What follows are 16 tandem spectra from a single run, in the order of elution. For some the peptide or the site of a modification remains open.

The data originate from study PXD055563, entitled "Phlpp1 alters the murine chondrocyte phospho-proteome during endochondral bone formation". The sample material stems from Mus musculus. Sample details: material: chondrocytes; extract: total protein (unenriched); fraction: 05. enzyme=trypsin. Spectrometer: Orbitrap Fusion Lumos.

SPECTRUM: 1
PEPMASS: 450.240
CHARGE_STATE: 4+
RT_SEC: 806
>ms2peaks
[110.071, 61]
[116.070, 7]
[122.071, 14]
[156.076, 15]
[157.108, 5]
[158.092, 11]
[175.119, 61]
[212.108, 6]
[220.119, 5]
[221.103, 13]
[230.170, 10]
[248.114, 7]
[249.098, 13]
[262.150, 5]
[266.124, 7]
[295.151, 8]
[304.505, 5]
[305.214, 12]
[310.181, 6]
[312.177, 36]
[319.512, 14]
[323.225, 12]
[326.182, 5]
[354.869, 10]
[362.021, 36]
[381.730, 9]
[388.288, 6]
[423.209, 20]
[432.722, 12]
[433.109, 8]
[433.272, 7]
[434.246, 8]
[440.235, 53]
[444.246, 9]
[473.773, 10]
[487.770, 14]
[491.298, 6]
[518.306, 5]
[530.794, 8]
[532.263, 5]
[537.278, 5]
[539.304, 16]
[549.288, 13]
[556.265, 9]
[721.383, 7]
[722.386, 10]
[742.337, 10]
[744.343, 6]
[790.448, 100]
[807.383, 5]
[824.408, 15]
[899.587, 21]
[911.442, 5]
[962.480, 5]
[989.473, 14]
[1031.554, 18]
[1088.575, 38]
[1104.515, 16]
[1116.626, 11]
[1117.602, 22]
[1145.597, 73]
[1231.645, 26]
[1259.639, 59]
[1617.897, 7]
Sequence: (+304.21)-GSR(+14.02)GNPSGGGNVQHR (prob. 0.85)
Assignments: {"175.119": "y1", "312.177": "y2", "440.235": "y3", "539.304": "y4", "824.408": "y8", "911.442": "y9", "790.448": "b5", "487.770": "b7^2", "1031.554": "b8", "1088.575": "b9", "1145.597": "b10", "1259.639": "b11", "157.108": "y1-H2O", "158.092": "y1-NH3", "295.151": "y2-NH3", "423.209": "y3-NH3", "212.108": "y3-NH3^2", "807.383": "y8-NH3", "1117.602": "a10", "1231.645": "a11", "266.124": "int QH", "110.071": "imm. H", "305.214": "cleaved tag"}

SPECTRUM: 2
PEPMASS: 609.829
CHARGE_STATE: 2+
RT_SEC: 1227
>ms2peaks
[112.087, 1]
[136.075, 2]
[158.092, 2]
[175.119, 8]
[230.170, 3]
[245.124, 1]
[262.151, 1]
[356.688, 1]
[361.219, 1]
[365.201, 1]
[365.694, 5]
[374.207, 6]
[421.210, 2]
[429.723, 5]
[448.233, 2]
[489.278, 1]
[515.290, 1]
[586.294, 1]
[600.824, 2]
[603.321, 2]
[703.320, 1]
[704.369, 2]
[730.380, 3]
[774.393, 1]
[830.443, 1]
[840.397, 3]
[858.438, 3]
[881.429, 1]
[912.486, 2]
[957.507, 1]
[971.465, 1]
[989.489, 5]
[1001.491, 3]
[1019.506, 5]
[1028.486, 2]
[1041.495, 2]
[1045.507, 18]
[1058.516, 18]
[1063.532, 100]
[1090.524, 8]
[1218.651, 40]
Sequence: (+304.21)-GH(+15.99)TNQVSR (prob. 0.75)
Assignments: {"175.119": "y1", "262.151": "y2", "361.219": "y3", "489.278": "y4", "603.321": "y5", "704.369": "y6", "515.290": "b2", "730.380": "b4", "365.694": "b4^2", "858.438": "b5", "429.723": "b5^2", "957.507": "b6", "158.092": "y1-NH3", "245.124": "y2-NH3", "586.294": "y5-NH3", "840.397": "y7-NH3", "356.688": "b4-H2O^2", "421.210": "b5-NH3^2", "830.443": "a5", "600.824": "precursor-H2O^2", "1218.651": "precursor", "112.087": "imm. R-NH3"}

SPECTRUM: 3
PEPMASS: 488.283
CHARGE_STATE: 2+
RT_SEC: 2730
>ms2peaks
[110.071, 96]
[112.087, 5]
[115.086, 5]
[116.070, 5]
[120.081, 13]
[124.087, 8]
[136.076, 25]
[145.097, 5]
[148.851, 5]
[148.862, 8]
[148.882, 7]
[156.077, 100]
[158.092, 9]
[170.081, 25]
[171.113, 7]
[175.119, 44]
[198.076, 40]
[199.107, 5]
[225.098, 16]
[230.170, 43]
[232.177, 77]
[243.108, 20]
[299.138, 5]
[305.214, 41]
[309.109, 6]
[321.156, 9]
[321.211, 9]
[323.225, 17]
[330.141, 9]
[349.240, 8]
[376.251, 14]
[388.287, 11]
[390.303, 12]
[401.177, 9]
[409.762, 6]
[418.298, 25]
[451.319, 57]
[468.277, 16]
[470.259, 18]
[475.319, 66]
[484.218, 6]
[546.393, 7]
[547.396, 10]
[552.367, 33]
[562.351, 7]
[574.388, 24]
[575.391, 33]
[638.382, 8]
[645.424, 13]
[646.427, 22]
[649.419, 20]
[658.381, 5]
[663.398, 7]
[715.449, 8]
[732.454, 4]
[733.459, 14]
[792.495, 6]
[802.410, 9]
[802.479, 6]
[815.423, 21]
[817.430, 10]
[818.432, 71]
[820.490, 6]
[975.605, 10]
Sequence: (+304.21)-LGVASSH at M+1 (prob. 0.99)
Assignments: {"156.077": "y1", "243.108": "y2", "330.141": "y3", "401.177": "y4", "418.298": "b1", "475.319": "b2", "574.388": "b3", "645.424": "b4", "732.454": "b5", "225.098": "y2-H2O", "390.303": "a1", "546.393": "a3", "110.071": "imm. H", "305.214": "cleaved tag", "547.396": "a3 iso1", "575.391": "b3 iso1", "646.427": "b4 iso1", "733.459": "b5 iso1"}

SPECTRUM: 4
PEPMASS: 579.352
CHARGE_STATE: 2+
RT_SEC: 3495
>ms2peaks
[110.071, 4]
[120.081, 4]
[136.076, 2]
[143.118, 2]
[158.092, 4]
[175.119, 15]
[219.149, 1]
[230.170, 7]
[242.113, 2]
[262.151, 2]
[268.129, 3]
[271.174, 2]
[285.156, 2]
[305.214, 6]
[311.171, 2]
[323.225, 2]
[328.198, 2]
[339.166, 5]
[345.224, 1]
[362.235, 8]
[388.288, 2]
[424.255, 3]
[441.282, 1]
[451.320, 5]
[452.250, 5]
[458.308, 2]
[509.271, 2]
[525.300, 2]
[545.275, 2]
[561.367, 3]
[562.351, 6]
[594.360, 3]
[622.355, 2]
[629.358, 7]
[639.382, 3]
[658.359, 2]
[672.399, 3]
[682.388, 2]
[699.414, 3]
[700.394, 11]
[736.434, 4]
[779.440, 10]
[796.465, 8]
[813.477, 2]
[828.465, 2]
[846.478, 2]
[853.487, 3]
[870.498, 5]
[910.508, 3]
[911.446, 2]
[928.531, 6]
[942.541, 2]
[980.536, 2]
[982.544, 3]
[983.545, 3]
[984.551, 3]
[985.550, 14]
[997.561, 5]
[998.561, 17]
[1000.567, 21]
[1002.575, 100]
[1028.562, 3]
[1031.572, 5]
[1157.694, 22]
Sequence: (+304.21)-GPP(+15.99)GALGLR (prob. 0.70)
Assignments: {"175.119": "y1", "345.224": "y3", "458.308": "y4", "699.414": "y7", "796.465": "y8", "362.235": "b1", "629.358": "b4", "700.394": "b5", "813.477": "b6", "870.498": "b7", "158.092": "y1-NH3", "271.174": "y2-NH3", "328.198": "y3-NH3", "779.440": "y8-NH3", "441.282": "b2-H2O", "682.388": "b5-H2O", "672.399": "a5", "1157.694": "precursor", "242.113": "int P(+15.99)GA", "268.129": "int PP(+15.99)G", "339.166": "int PP(+15.99)GA", "452.250": "int PP(+15.99)GAL", "509.271": "int PP(+15.99)GALG", "525.300": "int P(+15.99)GALGL", "305.214": "cleaved tag"}

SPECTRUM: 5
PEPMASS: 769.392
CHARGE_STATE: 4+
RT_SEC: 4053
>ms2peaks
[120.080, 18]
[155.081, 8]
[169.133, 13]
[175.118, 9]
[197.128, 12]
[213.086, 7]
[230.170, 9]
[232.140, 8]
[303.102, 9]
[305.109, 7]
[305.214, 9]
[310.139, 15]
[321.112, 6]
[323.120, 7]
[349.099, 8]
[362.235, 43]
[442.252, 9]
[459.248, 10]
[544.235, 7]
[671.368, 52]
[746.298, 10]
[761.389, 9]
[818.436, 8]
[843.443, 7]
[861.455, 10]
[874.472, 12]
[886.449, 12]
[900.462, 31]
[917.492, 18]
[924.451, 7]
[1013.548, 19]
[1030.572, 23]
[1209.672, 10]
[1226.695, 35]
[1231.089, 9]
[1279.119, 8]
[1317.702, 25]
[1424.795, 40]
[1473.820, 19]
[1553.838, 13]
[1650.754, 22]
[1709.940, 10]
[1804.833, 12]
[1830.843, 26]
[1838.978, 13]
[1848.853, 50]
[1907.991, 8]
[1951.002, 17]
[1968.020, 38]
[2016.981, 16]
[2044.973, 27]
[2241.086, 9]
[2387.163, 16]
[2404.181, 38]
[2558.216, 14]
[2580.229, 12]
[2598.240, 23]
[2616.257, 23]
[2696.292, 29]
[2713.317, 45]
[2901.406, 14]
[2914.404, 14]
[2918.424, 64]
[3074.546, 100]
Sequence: (+304.21)-GPPDFSSDEEREPTPVLGSGASVGR(+14.02)GR (prob. 0.85)
Assignments: {"175.118": "y1", "232.140": "y2", "917.492": "y10", "459.248": "y10^2", "1030.572": "y11", "1226.695": "y13", "1424.795": "y15", "1553.838": "y16", "1709.940": "y17", "1838.978": "y18", "1968.020": "y19", "2404.181": "y23", "2713.317": "y26", "362.235": "b1", "671.368": "b4", "818.436": "b5", "1650.754": "b12", "1848.853": "b14", "2044.973": "b16", "2616.257": "b23", "442.252": "y4-NH3", "843.443": "y9-NH3", "900.462": "y10-NH3", "1013.548": "y11-NH3", "1209.672": "y13-NH3", "1951.002": "y19-NH3", "2387.163": "y23-NH3", "2696.292": "y26-NH3", "1830.843": "b14-H2O", "2598.240": "b23-H2O", "2016.981": "a16", "3074.546": "precursor", "169.133": "int PV-CO", "197.128": "int PV", "213.086": "int PD", "310.139": "int PPD", "544.235": "int EERE", "120.080": "imm. F", "305.214": "cleaved tag"}

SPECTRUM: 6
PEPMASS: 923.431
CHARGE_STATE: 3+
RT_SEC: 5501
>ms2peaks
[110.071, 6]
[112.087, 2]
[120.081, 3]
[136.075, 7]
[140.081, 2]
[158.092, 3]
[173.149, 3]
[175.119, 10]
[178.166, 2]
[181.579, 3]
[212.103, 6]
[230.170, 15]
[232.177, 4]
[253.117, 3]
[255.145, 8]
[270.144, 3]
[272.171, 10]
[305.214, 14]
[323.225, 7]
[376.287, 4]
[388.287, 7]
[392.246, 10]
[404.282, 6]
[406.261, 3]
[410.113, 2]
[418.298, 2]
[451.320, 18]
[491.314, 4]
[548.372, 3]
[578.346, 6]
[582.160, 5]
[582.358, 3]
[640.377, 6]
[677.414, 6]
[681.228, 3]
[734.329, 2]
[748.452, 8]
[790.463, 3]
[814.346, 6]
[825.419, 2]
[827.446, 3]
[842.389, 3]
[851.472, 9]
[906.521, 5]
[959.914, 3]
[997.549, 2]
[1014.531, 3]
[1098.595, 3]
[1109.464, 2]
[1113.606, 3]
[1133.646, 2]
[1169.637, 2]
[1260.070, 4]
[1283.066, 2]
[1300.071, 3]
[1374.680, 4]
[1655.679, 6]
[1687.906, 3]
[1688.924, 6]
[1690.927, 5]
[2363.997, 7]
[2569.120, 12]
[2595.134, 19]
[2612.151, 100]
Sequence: (+304.21)-VFC(+57.02)NMETGETC(+57.02)VYPNPATVPR and a sodium ion in place of a proton (+21.982 Da), position not fixed by the fragments (prob. 0.90)
Assignments: {"175.119": "y1", "272.171": "y2", "640.377": "y6", "851.472": "y8", "1014.531": "y9", "1113.606": "y10", "1374.680": "y12", "842.389": "y15^2", "1109.464": "y19^2", "404.282": "b1", "825.419": "b4", "1655.679": "b11", "158.092": "y1-NH3", "255.145": "y2-NH3", "376.287": "a1", "270.144": "int PAT", "112.087": "imm. R-NH3", "120.081": "imm. F", "136.075": "imm. Y", "305.214": "cleaved tag"}

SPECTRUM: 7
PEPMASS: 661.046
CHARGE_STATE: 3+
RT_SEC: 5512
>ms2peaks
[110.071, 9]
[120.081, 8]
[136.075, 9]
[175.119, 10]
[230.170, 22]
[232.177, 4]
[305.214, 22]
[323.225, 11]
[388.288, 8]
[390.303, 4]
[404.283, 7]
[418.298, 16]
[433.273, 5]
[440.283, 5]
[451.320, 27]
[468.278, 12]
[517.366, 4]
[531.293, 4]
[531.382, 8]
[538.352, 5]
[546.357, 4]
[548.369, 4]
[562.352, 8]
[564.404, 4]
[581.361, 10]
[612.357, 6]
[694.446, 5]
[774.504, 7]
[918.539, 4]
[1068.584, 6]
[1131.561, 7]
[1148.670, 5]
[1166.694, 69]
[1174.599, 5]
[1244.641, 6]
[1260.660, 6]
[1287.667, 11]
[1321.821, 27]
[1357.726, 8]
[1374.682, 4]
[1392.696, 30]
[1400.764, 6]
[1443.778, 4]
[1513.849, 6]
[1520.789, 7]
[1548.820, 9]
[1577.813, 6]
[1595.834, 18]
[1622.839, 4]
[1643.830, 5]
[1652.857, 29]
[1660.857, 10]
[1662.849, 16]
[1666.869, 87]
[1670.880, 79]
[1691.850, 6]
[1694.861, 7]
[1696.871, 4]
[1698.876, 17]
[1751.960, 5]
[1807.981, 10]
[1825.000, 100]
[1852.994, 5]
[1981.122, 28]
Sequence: (+304.21)-YLILNATQAESK(+304.21) with a sodium ion in place of a proton (+21.982 Da) (unlocalised) (prob. 0.40)
Assignments: {"451.320": "y1", "538.352": "y2", "1174.599": "y8", "1400.764": "y10", "1513.849": "y11", "468.278": "b1", "581.361": "b2", "694.446": "b3", "1443.778": "b10", "440.283": "a1", "1981.122": "precursor", "136.075": "imm. Y", "305.214": "cleaved tag"}

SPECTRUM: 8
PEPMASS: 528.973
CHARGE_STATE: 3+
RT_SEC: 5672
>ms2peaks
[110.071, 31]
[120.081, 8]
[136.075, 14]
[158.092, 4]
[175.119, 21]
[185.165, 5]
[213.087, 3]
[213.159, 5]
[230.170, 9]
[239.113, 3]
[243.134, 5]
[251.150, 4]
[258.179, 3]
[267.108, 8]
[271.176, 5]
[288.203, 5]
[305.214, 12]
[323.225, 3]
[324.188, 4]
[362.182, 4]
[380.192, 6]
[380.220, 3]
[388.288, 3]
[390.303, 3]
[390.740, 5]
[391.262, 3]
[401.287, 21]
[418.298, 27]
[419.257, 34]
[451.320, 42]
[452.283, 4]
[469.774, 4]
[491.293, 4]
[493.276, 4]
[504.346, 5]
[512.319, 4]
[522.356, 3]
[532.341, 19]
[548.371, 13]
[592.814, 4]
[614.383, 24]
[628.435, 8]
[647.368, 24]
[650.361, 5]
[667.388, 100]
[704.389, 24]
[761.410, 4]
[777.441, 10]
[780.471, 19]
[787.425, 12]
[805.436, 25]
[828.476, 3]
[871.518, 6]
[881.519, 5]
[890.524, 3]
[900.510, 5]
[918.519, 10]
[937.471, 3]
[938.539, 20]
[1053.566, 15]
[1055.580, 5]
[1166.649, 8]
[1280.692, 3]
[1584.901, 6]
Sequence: (+304.21)-NLN(+0.98)GTLHELLR (prob. 0.99)
Assignments: {"175.119": "y1", "288.203": "y2", "401.287": "y3", "667.388": "y5", "780.471": "y6", "390.740": "y6^2", "881.519": "y7", "938.539": "y8", "469.774": "y8^2", "1053.566": "y9", "1166.649": "y10", "419.257": "b1", "532.341": "b2", "647.368": "b3", "704.389": "b4", "805.436": "b5", "918.519": "b6", "1055.580": "b7", "592.814": "b8^2", "158.092": "y1-NH3", "271.176": "y2-NH3", "512.319": "y4-H2O", "650.361": "y5-NH3", "787.425": "b5-H2O", "900.510": "b6-H2O", "391.262": "a1", "504.346": "a2", "777.441": "a5", "890.524": "a6", "1584.901": "precursor", "239.113": "int HE-CO", "243.134": "int EL", "251.150": "int LH", "267.108": "int HE", "362.182": "int LHE-H2O", "380.192": "int LHE", "493.276": "int LHEL", "110.071": "imm. H", "305.214": "cleaved tag"}

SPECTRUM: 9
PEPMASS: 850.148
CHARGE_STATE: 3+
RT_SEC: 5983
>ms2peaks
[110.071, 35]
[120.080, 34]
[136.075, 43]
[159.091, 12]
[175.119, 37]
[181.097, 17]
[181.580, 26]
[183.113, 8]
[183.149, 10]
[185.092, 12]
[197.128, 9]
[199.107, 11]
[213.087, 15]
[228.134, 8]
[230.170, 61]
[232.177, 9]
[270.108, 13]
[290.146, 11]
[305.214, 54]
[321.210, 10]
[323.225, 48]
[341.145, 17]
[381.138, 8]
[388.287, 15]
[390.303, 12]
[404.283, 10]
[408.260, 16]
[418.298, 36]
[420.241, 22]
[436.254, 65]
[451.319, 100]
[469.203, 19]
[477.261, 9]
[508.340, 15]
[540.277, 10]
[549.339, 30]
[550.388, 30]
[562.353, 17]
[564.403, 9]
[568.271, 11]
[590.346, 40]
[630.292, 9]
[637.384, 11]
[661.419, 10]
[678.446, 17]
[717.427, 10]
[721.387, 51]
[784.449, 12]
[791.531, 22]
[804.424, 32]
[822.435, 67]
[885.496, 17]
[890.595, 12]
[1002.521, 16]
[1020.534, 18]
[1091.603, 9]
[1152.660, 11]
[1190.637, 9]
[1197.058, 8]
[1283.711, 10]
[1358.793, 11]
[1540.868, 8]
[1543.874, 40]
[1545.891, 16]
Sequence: (+304.21)-DGLMTPTVAPN(+0.98)GAQVLQVK(+304.21) (prob. 0.85)
Assignments: {"451.319": "y1", "550.388": "y2", "678.446": "y3", "791.531": "y4", "890.595": "y5", "1358.793": "y10", "420.241": "b1", "477.261": "b2", "590.346": "b3", "721.387": "b4", "822.435": "b5", "1020.534": "b7", "1190.637": "b9", "661.419": "y3-NH3", "804.424": "b5-H2O", "1002.521": "b7-H2O", "562.353": "a3", "270.108": "int PN(+0.98)G", "341.145": "int APN(+0.98)G", "469.203": "int PN(+0.98)GAQ", "568.271": "int PN(+0.98)GAQV", "305.214": "cleaved tag"}

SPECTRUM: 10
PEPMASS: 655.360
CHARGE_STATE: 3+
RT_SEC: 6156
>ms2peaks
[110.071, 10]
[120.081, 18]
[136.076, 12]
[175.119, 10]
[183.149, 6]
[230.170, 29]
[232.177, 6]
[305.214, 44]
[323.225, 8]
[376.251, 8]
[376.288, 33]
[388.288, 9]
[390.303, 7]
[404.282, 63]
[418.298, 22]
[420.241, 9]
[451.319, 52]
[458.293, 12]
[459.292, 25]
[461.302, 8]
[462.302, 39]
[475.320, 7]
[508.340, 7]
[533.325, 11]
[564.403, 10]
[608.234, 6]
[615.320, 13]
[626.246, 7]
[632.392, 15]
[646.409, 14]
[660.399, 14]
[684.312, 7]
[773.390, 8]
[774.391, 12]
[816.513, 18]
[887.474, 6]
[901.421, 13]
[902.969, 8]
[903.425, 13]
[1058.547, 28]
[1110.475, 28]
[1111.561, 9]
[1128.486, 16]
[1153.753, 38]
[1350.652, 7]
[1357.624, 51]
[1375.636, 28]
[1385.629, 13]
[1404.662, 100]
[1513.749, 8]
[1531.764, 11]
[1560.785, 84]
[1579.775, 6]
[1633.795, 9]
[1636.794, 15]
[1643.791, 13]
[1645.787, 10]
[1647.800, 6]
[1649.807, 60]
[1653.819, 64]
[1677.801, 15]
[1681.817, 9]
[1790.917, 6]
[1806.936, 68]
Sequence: unidentified

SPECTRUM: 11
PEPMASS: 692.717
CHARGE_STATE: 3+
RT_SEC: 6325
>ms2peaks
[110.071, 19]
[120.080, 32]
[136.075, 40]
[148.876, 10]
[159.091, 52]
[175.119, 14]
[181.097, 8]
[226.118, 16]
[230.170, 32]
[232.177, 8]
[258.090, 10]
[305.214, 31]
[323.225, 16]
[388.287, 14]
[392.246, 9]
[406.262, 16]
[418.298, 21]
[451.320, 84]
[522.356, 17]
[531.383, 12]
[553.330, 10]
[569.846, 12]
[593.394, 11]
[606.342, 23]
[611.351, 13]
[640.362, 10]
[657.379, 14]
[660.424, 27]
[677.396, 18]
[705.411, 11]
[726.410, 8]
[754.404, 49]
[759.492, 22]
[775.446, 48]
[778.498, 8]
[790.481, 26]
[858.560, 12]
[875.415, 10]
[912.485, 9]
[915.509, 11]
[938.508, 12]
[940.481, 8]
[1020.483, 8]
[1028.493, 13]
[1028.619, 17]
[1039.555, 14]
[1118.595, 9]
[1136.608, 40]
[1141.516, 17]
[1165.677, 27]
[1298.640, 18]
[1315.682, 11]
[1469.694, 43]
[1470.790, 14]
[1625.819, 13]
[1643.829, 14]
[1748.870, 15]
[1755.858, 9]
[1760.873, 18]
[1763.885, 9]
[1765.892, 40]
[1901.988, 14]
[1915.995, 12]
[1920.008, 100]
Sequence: (+304.21)-SVDVILDDDLVDK(+304.21) and a sodium ion in place of a proton (+21.982 Da), position not fixed by the fragments (prob. 0.40)
Assignments: {"451.320": "y1", "778.498": "y4", "915.509": "y5", "1470.790": "y10", "392.246": "b1", "606.342": "b3", "705.411": "b4", "1298.640": "b9", "1625.819": "b12", "305.214": "cleaved tag"}

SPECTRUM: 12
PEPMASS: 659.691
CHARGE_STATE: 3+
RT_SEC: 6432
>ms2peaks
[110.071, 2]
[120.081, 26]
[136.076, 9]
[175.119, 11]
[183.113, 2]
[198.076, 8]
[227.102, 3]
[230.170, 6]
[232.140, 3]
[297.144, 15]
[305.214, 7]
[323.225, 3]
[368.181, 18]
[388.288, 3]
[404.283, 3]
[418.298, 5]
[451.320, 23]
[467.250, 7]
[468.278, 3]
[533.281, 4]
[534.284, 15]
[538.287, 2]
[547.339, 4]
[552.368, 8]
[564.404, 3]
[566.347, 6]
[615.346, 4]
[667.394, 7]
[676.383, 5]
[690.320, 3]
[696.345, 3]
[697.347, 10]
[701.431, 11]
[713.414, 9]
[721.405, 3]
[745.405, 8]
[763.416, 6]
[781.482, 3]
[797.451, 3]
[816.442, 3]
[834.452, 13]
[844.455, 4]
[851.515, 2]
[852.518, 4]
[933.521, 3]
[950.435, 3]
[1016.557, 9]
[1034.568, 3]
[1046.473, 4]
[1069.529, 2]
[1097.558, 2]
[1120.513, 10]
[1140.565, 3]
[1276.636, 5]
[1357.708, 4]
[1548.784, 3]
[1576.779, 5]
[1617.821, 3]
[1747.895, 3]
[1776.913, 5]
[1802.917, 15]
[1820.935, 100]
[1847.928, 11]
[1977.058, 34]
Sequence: (+304.21)-VSETVAFTDVNSILR, carrying a sodium ion in place of a proton (+21.982 Da) at an undetermined site (prob. 0.40)
Assignments: {"175.119": "y1", "701.431": "y6", "1357.708": "y12", "404.283": "b1", "721.405": "b4", "1276.636": "b9", "1576.779": "b12", "1069.529": "y9-NH3", "1140.565": "y10-NH3", "1548.784": "a12", "1977.058": "precursor", "120.081": "imm. F", "305.214": "cleaved tag"}

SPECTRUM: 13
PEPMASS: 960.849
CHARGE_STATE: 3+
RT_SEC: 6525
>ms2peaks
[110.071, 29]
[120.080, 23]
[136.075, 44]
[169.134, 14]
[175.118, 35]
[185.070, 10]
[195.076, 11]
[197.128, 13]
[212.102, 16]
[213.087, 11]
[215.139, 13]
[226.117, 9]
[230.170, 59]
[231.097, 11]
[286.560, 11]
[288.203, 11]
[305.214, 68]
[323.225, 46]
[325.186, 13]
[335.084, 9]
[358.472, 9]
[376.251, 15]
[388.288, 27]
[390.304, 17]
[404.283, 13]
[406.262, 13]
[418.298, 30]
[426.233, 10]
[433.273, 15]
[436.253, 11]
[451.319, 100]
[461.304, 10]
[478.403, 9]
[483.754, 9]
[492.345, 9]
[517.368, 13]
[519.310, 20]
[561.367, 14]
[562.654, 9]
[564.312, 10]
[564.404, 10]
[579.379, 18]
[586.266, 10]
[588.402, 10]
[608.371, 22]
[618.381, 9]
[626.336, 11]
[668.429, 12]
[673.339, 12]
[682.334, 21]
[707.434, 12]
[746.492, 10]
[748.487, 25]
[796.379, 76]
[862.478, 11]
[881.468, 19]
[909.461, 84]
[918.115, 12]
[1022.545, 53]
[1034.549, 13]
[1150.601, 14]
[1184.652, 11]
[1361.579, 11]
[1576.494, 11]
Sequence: (+304.21)-FDDGGLLQTETTLGLGSYQQK(+304.21) at M+1 (prob. 0.99)
Assignments: {"451.319": "y1", "579.379": "y2", "707.434": "y3", "1184.652": "y8", "682.334": "b3", "796.379": "b5", "909.461": "b6", "1022.545": "b7", "1150.601": "b8", "561.367": "y2-H2O", "881.468": "a6", "120.080": "imm. F", "136.075": "imm. Y", "305.214": "cleaved tag"}

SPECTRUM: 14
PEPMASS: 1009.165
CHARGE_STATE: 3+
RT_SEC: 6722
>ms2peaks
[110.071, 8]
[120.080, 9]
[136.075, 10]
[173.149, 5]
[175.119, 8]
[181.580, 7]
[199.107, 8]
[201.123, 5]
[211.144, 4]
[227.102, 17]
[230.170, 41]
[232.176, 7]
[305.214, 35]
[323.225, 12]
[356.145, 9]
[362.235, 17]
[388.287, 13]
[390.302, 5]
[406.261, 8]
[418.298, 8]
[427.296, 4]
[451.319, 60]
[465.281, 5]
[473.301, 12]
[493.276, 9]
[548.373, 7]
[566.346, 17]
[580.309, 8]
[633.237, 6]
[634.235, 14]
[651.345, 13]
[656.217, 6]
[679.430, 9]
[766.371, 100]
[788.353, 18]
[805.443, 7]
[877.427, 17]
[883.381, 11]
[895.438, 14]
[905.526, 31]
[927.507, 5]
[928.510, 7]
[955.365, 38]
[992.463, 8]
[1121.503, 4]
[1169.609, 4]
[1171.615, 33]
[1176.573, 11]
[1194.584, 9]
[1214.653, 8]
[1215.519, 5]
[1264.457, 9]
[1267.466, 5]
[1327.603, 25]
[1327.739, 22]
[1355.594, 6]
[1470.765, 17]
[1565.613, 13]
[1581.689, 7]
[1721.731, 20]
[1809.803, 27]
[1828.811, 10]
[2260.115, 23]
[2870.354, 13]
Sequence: (+304.21)-GMSADPEEYDLADLSSLPEIDK(+304.21) plus a sodium ion in place of a proton (+21.982 Da), site not determined (prob. 0.90)
Assignments: {"451.319": "y1", "566.346": "y2", "679.430": "y3", "927.507": "y5", "1214.653": "y8", "1327.739": "y9", "2260.115": "y17", "362.235": "b1", "493.276": "b2", "580.309": "b3", "651.345": "b4", "766.371": "b5", "992.463": "b7", "1121.503": "b8", "465.281": "a2", "356.145": "int PEE", "634.235": "int PEEYD", "136.075": "imm. Y", "305.214": "cleaved tag"}

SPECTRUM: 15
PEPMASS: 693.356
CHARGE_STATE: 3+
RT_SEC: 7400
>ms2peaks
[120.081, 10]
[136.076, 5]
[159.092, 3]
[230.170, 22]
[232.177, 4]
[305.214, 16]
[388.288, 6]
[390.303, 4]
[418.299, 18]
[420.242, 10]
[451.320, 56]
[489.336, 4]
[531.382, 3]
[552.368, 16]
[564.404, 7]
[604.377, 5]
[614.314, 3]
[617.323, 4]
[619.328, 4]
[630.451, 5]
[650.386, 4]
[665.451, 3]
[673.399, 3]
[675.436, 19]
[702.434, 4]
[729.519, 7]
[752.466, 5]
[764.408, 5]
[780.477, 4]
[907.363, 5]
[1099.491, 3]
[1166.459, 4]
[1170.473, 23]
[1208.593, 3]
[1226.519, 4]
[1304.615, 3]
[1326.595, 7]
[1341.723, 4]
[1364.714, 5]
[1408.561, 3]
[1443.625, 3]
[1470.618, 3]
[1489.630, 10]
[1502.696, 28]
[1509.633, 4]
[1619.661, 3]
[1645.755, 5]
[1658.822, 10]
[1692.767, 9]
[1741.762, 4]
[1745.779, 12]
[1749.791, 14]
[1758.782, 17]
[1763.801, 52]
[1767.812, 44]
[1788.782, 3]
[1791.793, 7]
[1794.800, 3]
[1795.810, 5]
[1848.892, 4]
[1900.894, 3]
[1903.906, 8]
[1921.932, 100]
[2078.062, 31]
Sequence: (+304.21)-DMYSFLQDMGLK(+304.21) + a sodium ion in place of a proton (+21.982 Da) (site open) (prob. 0.90)
Assignments: {"451.320": "y1", "564.404": "y2", "752.466": "y4", "1364.714": "y9", "1658.822": "y11", "420.242": "b1", "1326.595": "b8", "2078.062": "precursor", "120.081": "imm. F", "136.076": "imm. Y", "305.214": "cleaved tag"}

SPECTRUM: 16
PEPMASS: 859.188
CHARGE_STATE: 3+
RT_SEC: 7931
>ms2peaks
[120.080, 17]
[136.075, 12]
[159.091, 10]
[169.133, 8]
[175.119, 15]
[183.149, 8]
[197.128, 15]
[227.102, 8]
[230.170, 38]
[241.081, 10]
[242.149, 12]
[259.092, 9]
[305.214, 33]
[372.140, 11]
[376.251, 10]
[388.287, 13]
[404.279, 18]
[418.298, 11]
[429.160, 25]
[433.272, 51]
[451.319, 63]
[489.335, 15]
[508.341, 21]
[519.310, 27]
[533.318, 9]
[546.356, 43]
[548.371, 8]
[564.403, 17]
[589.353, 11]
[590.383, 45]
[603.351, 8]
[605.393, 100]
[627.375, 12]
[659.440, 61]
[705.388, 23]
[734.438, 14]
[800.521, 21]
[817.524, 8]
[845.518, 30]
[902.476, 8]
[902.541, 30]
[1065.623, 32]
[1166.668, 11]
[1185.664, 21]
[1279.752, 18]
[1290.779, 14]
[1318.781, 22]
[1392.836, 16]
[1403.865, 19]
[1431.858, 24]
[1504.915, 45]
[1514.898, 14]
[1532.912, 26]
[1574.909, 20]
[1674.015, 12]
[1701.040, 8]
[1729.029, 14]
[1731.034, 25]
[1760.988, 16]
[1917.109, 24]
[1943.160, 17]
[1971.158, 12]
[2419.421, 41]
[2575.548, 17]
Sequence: unknown